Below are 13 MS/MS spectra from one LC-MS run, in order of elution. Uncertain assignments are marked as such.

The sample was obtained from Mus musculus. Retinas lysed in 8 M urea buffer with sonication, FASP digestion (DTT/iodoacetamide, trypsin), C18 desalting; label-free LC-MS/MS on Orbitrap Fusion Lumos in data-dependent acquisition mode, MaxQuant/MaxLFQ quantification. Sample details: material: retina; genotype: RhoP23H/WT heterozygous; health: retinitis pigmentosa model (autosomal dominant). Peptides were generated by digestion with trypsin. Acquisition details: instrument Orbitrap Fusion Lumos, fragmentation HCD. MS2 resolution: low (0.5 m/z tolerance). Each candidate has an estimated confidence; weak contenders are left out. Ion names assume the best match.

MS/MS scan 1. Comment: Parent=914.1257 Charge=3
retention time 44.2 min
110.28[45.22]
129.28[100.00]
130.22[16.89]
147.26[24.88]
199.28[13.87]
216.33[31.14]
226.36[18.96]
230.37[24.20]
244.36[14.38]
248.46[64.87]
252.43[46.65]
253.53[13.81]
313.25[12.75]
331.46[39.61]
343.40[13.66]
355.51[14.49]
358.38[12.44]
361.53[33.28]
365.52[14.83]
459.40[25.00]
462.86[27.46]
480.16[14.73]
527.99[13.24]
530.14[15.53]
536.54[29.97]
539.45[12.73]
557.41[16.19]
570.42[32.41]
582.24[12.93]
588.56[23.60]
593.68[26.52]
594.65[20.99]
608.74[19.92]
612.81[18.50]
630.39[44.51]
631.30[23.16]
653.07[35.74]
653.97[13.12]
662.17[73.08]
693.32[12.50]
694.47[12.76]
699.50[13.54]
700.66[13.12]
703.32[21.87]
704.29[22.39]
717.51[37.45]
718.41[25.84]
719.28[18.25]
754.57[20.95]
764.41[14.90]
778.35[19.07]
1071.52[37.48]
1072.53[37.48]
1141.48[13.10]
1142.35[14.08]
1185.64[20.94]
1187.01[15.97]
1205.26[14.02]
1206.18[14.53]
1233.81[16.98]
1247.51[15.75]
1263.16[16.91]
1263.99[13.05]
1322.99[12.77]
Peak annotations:
y1+: 147.26
y2+: 248.46
y3+: 361.53
y6+: 630.39
y7+: 717.51
y10+: 1071.52
y10++: 536.54
y11+: 1185.64
y11++: 593.68
y12+: 1322.99
y12++: 662.17
y21++: 1141.48
y22++: 1205.26
b2+: 216.33
b3+: 331.46
b4+: 459.40
b5+: 588.56
b6+: 703.32
b10++: 582.24
b11+: 1233.81
b12++: 653.07
b14++: 778.35
b15+++: 557.41
b19+++: 704.29
y1-H2O+: 129.28
y7-H2O+: 699.50
b2-NH3+: 199.28
b3-H2O+: 313.25
b5-H2O+: 570.42
b4++ or y2-H2O+: 230.37
y3-H2O+ or b6-H2O++: 343.40
immonium H: 110.28
y6+ isotope: 631.30
Top hit: SKDKEDLVC(+57.02)SAALHNPQESPATLTK at M+1, fair; SKDKEDLVC(+57.02)SAALHN(+0.98)PQESPATLTK, speculative
Deamidation and a 13C precursor both add about 1 Da.

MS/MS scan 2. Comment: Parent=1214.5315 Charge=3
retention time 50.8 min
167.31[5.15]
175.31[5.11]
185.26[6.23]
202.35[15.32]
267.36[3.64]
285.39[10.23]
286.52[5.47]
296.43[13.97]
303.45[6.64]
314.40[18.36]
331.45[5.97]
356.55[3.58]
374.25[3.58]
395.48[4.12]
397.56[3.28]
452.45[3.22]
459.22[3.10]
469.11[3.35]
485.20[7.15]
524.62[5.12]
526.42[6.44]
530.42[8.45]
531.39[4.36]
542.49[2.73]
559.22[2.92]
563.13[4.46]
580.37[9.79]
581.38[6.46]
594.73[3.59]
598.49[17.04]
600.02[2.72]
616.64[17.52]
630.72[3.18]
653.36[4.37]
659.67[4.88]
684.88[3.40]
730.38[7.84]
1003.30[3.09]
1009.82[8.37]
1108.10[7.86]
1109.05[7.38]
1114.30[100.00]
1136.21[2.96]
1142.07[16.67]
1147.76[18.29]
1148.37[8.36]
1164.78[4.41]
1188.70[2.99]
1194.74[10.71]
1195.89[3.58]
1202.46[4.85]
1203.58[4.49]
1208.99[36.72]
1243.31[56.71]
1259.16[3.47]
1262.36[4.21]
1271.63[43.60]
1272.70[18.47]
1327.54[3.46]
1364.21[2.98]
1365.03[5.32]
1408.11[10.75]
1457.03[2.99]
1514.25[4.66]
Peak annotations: -
Top hit: not identified

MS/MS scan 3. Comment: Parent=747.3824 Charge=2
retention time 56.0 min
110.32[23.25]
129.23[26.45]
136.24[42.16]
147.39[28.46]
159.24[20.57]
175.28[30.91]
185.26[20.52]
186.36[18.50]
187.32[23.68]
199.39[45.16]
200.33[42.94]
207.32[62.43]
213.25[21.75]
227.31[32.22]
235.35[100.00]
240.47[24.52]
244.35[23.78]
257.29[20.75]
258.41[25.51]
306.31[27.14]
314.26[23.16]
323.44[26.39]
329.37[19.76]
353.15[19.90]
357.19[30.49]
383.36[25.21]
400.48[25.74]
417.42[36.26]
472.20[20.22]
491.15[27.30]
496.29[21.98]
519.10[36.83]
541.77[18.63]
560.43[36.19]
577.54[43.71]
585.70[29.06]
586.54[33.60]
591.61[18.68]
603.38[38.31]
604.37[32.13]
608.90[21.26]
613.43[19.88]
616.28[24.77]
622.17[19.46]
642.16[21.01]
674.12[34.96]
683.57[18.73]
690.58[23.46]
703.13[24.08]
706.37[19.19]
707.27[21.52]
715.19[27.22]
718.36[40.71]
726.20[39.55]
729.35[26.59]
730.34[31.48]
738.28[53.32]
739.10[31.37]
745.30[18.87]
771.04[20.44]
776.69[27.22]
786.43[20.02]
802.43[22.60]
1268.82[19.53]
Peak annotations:
y1+: 175.28
y3+: 417.42
y4+: 603.38
y5+: 718.36
b2+: 235.35
b3+: 306.31
b7+: 776.69
y2-NH3+: 329.37
y6-NH3+: 802.43
a2+: 207.32
parent-H2O++: 738.28
immonium Y: 136.24
immonium W: 159.24
Top hit: AYAQQLTDWAK(+43.01)R, good
Mods: carbamylation on K11
Monoisotopic mass: 1492.7423 Da
Mass error: +5.3 ppm
Backbone bonds with an ion: 6 of 11
Taxon: Mus musculus

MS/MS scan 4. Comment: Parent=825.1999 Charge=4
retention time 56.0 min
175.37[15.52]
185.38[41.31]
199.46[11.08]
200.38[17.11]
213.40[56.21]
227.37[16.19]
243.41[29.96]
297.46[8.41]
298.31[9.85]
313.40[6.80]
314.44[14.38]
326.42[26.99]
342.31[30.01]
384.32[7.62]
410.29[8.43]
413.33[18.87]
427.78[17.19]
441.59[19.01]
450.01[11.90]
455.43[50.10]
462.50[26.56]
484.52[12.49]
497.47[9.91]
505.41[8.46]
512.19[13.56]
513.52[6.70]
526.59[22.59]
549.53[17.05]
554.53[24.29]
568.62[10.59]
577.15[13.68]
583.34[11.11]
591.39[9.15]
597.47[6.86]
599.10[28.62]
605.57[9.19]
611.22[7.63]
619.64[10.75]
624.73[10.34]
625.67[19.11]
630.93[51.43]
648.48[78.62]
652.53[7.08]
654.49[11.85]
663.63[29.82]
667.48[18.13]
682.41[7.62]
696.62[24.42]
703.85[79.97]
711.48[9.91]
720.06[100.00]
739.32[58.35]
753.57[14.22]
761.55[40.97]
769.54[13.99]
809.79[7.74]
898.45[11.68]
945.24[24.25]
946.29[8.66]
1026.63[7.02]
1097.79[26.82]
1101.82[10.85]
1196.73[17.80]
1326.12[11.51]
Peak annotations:
y11++: 619.64
y13++: 703.85
y14++: 739.32
y18++: 945.24
y22++: 1101.82
b2+: 227.37
b3+: 298.31
b4++: 185.38
b5+: 497.47
b8+: 809.79
b16++: 753.57
y9-NH3+: 1026.63
b25-H2O++: 1196.73
Top hit: ILAAQAQLSAQGGAQPSVEAPAPPRPTATQLTR at M+1, fair

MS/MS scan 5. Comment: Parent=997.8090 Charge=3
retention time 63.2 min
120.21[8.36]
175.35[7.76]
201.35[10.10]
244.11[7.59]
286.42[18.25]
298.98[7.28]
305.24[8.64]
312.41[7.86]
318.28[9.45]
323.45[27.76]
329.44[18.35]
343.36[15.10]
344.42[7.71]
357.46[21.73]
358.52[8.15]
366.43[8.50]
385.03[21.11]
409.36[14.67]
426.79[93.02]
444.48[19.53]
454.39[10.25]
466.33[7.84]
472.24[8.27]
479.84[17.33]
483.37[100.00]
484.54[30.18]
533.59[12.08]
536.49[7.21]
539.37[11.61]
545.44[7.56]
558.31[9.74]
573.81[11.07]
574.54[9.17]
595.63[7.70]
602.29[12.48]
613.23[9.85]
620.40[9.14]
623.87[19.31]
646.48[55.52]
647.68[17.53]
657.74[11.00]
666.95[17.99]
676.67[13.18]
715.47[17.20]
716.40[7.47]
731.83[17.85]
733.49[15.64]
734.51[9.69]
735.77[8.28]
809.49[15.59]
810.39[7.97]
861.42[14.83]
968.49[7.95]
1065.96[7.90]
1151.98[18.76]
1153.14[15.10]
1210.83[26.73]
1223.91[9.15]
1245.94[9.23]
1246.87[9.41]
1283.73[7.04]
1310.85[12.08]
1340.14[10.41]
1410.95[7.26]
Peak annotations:
y1+: 175.35
y3+: 329.44
y5+: 483.37
y6+: 646.48
y7+: 809.49
y11+: 1210.83
y13+: 1410.95
y20++: 1065.96
b3+: 323.45
b5+: 533.59
b6+: 620.40
b7+: 733.49
b8+: 861.42
b9++: 479.84
b10++: 545.44
b11++: 573.81
b13++: 666.95
y3-NH3+: 312.41
y4-NH3+: 409.36
y5-NH3+: 466.33
b3-H2O+: 305.24
b6-H2O+: 602.29
b7-H2O+: 715.47
b12+ or b23-H2O++: 1245.94
immonium F: 120.21
y5+ isotope: 484.54
b7+ isotope: 734.51
y7+ isotope: 810.39
Top hit: GQHPLSIQPMGVSFTAENEGTYYGPPGR at M+1, good
Mods: none
Monoisotopic mass: 2989.4029 Da
Backbone bonds with an ion: 16 of 27
Taxon: Mus musculus

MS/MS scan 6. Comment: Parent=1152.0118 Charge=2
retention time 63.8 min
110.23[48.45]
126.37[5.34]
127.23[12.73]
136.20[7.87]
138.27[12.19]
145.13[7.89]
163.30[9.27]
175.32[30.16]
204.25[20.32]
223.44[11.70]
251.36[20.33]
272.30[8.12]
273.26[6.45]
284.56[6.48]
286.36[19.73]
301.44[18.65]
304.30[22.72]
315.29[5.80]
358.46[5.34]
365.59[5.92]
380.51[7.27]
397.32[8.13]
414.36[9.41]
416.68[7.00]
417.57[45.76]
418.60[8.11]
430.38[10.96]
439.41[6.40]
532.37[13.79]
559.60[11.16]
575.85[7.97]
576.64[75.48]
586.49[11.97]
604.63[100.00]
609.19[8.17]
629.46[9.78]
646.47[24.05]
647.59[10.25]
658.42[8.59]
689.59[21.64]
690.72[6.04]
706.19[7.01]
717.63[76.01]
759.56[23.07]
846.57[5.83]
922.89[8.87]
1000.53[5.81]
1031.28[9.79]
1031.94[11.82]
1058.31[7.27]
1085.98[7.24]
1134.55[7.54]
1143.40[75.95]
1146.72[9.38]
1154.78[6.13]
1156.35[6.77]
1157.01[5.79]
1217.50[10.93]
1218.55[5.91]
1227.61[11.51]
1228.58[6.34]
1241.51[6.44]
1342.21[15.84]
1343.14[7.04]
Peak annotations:
y3+: 417.57
y4+: 532.37
y5+: 646.47
y6+: 759.56
y10+: 1227.61
b5+: 604.63
b6+: 717.63
b7+: 846.57
y5-NH3+: 629.46
b5-H2O+: 586.49
a4+: 439.41
a6+: 689.59
y1+ or b2+: 175.32
b3-H2O+ or y2-H2O+: 286.36
b3+ or y2+: 304.30
parent-H2O++: 1143.40
immonium H: 110.23
immonium Y: 136.20
y3+ isotope: 418.60
y5+ isotope: 647.59
y10+ isotope: 1228.58
Top hit: SSEYHLEDN(+0.98)AAYYLNDLER, tentative; SSEYHLEDNAAYYLNDLER at M+1, tentative
Deamidation and a 13C precursor both add about 1 Da.
Taxon: Mus musculus

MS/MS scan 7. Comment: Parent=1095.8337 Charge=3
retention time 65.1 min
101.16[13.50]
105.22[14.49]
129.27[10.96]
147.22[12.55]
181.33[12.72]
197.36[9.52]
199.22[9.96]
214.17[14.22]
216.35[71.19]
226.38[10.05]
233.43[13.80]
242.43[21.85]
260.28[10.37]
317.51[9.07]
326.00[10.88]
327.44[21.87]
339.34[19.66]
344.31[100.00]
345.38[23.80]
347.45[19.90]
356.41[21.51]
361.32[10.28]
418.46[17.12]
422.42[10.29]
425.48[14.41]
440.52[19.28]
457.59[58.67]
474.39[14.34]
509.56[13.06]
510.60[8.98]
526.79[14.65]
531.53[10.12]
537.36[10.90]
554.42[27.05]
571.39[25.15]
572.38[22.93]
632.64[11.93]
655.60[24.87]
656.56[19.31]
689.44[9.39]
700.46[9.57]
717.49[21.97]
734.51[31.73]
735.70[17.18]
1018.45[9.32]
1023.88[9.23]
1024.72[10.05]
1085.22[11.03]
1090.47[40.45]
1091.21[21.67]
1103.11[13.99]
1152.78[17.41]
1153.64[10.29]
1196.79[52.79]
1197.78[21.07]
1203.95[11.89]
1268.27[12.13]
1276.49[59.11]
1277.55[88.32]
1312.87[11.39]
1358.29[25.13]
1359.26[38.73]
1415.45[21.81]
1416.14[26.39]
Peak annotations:
y1+: 147.22
y2+: 260.28
y3+: 347.45
y4+: 418.46
y5+: 531.53
y6+: 632.64
y12+: 1312.87
y22++: 1196.79
y23++: 1276.49
y24++: 1358.29
y25++: 1415.45
b2+: 216.35
b3+: 344.31
b4+: 457.59
b5+: 571.39
b6+: 734.51
y1-H2O+: 129.27
y2-H2O+: 242.43
b2-NH3+: 199.22
b5-NH3+: 554.42
b6-NH3+: 717.49
b6+ isotope: 735.70
Top hit: SQQLNYC(+57.02)STC(+57.02)AEIMATDGLHEN(+0.98)ETLASLK, fair

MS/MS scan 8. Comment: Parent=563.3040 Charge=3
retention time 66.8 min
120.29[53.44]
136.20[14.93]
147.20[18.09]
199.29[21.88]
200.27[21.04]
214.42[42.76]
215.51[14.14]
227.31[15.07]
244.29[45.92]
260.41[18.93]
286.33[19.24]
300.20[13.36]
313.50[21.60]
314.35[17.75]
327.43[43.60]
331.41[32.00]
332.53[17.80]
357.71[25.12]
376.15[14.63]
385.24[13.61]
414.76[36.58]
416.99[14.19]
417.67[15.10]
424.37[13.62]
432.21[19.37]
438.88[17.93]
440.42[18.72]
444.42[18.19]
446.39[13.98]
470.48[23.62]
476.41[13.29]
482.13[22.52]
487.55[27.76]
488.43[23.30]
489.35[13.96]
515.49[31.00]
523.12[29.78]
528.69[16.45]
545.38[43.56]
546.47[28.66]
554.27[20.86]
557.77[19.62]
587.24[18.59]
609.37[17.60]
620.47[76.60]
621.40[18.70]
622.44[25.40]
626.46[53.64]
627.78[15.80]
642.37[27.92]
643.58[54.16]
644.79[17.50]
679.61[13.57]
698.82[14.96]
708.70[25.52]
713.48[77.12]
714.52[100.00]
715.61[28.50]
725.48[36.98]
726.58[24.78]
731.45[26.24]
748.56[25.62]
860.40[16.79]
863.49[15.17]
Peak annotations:
y1+: 147.20
y2+: 244.29
y3+: 331.41
y4+: 444.42
y5+: 515.49
y8++: 414.76
b5+: 642.37
b6+: 713.48
b8++: 487.55
b9++: 523.12
b12++: 679.61
y2-NH3+: 227.31
parent-H2O+++: 557.77
immonium F: 120.29
Top hit: RQELDAFLAQ(+0.98)ALSPK, speculative; RQELDAFLAQALSPK at M+1, speculative

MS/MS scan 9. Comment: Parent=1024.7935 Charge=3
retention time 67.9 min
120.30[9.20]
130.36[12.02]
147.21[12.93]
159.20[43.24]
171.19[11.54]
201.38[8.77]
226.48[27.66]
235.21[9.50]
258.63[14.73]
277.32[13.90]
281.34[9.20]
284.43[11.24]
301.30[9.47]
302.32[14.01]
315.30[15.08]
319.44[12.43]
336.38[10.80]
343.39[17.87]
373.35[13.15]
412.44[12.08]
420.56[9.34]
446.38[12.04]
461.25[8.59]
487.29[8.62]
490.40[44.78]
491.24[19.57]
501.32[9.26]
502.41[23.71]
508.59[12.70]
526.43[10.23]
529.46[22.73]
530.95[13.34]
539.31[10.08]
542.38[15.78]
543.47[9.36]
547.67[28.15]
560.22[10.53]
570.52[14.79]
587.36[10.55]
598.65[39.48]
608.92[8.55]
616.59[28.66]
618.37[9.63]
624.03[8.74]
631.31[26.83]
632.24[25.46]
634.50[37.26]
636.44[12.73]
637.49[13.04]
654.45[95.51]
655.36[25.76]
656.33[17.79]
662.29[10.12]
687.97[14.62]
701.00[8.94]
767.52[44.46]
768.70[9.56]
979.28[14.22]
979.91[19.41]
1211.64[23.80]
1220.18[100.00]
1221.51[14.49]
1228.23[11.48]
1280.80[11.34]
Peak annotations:
y1+: 147.21
y3+: 319.44
y4+: 420.56
y6+: 654.45
y7+: 767.52
y9+: 979.91
y9++: 490.40
y11+: 1280.80
y20++: 1220.18
b6+: 487.29
b7+: 634.50
y3-H2O+: 301.30
y3-NH3+: 302.32
y6-H2O+: 636.44
y6-NH3+: 637.49
b2-H2O+: 171.19
b4-H2O+: 315.30
immonium F: 120.30
immonium W: 159.20
y6+ isotope: 655.36
y7+ isotope: 768.70
Top hit: STSGPGM(+15.99)PMNWPQFEEWN(+0.98)PDLPHTTAK, tentative; STSGPGMPM(+15.99)NWPQFEEWN(+0.98)PDLPHTTAK, speculative; STSGPGM(+15.99)PMN(+0.98)WPQFEEWNPDLPHTTAK, speculative
These differ only in where the modification sits.

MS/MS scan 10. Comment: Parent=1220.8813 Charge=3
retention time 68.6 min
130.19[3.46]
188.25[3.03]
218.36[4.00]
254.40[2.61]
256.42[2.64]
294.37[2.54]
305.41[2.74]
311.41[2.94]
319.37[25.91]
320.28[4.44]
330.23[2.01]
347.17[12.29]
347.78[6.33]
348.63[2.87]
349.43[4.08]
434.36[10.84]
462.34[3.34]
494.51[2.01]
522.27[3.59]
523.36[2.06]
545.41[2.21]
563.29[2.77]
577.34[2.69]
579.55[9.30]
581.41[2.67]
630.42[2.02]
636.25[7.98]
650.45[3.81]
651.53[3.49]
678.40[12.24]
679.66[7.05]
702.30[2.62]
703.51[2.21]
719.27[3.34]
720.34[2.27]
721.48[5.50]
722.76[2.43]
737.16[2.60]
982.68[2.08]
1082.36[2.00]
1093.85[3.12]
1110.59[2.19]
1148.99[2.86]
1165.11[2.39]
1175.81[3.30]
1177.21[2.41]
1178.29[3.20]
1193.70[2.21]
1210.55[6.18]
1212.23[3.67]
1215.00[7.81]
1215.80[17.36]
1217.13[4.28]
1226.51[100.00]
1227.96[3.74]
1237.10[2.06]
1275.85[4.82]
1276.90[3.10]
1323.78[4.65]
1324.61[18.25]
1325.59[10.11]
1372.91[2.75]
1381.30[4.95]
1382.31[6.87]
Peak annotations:
y2+: 218.36
y4+: 462.34
y7+: 721.48
y10+: 982.68
y11+: 1110.59
y24++: 1226.51
y25++: 1275.85
y26++: 1324.61
y27++: 1381.30
b2+: 347.17
b3+: 434.36
b5+: 636.25
b10+: 1210.55
y1-NH3+: 130.19
y5-H2O+: 545.41
Top hit: C(+57.02)WSSDTYNPVPGVMHGVPSSN(+0.98)NYQGGFGTTLMAK, tentative; C(+57.02)WSSDTYNPVPGVMHGVPSSNN(+0.98)YQGGFGTTLMAK, speculative
These differ only in where the modification sits.

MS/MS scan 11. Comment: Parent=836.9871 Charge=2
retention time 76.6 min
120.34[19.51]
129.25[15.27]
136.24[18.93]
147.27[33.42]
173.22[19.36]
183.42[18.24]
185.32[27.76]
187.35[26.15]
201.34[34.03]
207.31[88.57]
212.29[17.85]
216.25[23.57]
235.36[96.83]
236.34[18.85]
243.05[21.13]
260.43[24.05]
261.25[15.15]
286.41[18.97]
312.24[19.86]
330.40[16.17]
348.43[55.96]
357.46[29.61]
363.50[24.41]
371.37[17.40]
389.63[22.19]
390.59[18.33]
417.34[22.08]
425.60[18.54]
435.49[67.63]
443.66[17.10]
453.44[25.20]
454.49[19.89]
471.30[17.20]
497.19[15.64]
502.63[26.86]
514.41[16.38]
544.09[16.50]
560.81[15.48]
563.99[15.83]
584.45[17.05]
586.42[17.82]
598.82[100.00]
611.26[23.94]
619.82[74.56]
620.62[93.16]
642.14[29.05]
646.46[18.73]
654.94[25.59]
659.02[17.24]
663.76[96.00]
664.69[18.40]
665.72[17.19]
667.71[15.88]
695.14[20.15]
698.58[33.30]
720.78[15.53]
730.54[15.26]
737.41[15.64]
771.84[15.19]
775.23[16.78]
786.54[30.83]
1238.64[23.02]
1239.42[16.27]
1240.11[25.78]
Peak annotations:
y1+: 147.27
y2+: 260.43
y3+: 389.63
y4+: 502.63
y6+: 786.54
y11++: 663.76
b2+: 235.36
b3+: 348.43
b4+: 435.49
b6+: 646.46
y1-H2O+: 129.25
y3-H2O+: 371.37
b3-H2O+: 330.40
b4-H2O+: 417.34
b5-H2O+: 514.41
a2+: 207.31
immonium F: 120.34
Top hit: SFLSPNQILK(+43.01)LEIK, good
Mods: carbamylation on K10
Monoisotopic mass: 1671.9560 Da
Mass error: +2.2 ppm
Backbone bonds with an ion: 9 of 13
Taxon: Mus musculus

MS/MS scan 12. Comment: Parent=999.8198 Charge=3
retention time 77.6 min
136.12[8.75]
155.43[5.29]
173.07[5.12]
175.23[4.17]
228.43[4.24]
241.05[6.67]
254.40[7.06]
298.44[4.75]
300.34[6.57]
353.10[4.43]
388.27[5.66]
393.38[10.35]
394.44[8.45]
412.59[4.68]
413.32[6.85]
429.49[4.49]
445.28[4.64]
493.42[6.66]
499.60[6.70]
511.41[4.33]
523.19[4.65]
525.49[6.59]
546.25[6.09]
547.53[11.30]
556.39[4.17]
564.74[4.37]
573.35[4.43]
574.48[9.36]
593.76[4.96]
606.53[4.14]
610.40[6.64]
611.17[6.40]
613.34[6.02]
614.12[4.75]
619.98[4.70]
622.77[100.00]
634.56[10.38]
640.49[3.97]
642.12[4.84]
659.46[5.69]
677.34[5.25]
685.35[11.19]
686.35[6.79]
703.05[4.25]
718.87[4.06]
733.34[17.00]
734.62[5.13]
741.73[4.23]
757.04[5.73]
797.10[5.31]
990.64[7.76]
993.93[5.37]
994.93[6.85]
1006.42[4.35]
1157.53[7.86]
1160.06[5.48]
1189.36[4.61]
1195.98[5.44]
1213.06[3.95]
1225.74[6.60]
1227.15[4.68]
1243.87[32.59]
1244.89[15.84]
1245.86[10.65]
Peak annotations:
y1+: 175.23
y5+: 547.53
y6+: 634.56
y7+: 733.34
y10+: 990.64
y13+: 1243.87
y13++: 622.77
y16++: 797.10
b3+: 388.27
b5+: 556.39
b6+: 685.35
immonium Y: 136.12
y13+ isotope: 1244.89
Top hit: EEEPAEFQIDDTYSVPGVGTVVSGTTLR at M+1, good
Mods: none
Monoisotopic mass: 2995.4298 Da
Backbone bonds with an ion: 10 of 27
Taxon: Mus musculus

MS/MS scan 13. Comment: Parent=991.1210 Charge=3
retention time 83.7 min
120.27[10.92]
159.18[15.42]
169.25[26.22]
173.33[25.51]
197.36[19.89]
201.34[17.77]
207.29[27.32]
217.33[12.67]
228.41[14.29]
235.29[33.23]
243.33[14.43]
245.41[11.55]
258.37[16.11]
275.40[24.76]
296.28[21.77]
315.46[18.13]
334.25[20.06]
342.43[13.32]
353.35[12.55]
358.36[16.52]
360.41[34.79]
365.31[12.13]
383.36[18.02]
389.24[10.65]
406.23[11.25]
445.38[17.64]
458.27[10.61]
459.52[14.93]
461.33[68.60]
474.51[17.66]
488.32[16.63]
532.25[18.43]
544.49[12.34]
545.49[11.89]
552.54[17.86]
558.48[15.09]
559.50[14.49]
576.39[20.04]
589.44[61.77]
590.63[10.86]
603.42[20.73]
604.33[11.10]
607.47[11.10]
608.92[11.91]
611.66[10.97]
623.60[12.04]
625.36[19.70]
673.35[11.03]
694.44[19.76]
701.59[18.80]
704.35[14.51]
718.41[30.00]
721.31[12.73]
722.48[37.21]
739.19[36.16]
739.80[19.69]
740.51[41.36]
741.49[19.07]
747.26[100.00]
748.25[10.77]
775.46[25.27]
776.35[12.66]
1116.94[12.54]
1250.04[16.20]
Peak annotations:
y2+: 275.40
y3+: 461.33
y4+: 532.25
y5+: 589.44
y6+: 775.46
y10++: 625.36
y12++: 747.26
b2+: 235.29
b3+: 334.25
b5+: 576.39
b4-NH3+: 445.38
b6-NH3+: 722.48
a2+: 207.29
immonium F: 120.27
immonium W: 159.18
y5+ isotope: 590.63
y6+ isotope: 776.35
Top hit: SFVQNYPVVSIEDPFDQ(+0.98)DDWGAWQK, fair; SFVQNYPVVSIEDPFDQDDWGAWQK at M+1, speculative
Deamidation and a 13C precursor both add about 1 Da.
Taxon: Mus musculus